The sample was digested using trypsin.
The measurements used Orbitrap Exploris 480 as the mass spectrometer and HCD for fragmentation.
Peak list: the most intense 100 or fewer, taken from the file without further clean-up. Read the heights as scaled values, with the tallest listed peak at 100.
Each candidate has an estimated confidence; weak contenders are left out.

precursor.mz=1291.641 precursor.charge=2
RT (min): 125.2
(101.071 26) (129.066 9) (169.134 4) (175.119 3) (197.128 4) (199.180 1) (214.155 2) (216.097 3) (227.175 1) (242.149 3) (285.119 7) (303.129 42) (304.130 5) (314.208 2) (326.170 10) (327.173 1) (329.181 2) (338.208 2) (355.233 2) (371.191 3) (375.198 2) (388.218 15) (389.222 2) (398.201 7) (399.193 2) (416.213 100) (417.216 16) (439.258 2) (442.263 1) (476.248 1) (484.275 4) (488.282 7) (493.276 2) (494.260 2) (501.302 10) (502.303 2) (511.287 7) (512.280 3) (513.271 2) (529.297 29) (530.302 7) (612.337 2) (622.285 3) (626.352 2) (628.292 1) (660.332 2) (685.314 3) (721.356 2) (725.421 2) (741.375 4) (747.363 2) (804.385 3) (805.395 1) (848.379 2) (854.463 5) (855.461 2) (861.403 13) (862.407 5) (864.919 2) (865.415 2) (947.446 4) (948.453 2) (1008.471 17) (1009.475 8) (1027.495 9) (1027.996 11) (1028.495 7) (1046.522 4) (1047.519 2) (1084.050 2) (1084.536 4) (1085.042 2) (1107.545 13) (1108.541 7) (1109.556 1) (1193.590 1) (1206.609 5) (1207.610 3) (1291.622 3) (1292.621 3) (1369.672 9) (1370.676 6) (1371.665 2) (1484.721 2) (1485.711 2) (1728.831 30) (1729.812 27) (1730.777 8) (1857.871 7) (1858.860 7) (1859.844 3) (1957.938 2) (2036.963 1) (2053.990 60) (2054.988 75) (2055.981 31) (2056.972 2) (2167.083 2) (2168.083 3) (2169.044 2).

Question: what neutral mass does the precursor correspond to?
Subtract 1.00728 from the m/z and multiply the result by 2: 2581.267 Da.

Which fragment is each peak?
y1+: 175.119
y3+: 375.198
y4+: 488.282
y6+: 660.332
y7+: 747.363
y8+: 804.385
y9+: 861.403
y10+: 1008.471
y11+: 1107.545
y12+: 1206.609
y13+: 1369.672
y14+: 1484.721
y16+: 1728.831
y16++: 864.919
y17+: 1857.871
y19+: 2053.990
y19++: 1027.495
y20+: 2167.083
y20++: 1084.050
b3+: 303.129
b4+: 416.213
b5+: 529.297
b6+: 626.352
b7+: 725.421
b8+: 854.463
y19-NH3+: 2036.963
b3-H2O+: 285.119
b4-H2O+: 398.201
b4-NH3+: 399.193
b5-H2O+: 511.287
b5-NH3+: 512.280
a4+: 388.218
a5+: 501.302
internal PV-CO: 169.134
internal PV: 197.128
internal II-CO: 199.180
internal QI-CO: 214.155
internal SQ: 216.097
internal II: 227.175
internal QI: 242.149
internal PVE: 326.170
internal SQI: 329.181
internal QII: 355.233
internal IPVE: 439.258
internal SQII: 442.263
internal PFDYV: 622.285
internal PVEPFD: 685.314
internal PFDYVV: 721.356
Imm-Q: 101.071
b3+ iso1: 304.130
internal PVE iso1: 327.173
a4+ iso1: 389.222
b4+ iso1: 417.216
a5+ iso1: 502.303
b5+ iso1: 530.302
y8+ iso1: 805.395
b8+ iso1: 855.461
y9+ iso1: 862.407
y16++ iso1: 865.415
y10+ iso1: 1009.475
y19++ iso1: 1027.996
y19++ iso2: 1028.495
y11+ iso1: 1108.541
y12+ iso1: 1207.610
y13+ iso1: 1370.676
y17+ iso1: 1858.860
y19+ iso1: 2054.988
y19+ iso2: 2055.981
y19+ iso3: 2056.972
y20+ iso1: 2168.083

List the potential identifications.
SSQIIPVEPFDYVVFGGSGDLAER 99%

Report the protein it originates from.
Glucose-6-phosphate 1-dehydrogenase (zwf1, Q1MLA6, Rhizobium johnstonii), residues 2 to 25 (shared; other genes: 1).

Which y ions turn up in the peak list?
y1, y3, y4, y6, y7, y8, y9, y10, y11, y12, y13, y14, y16, y17, y19 and y20.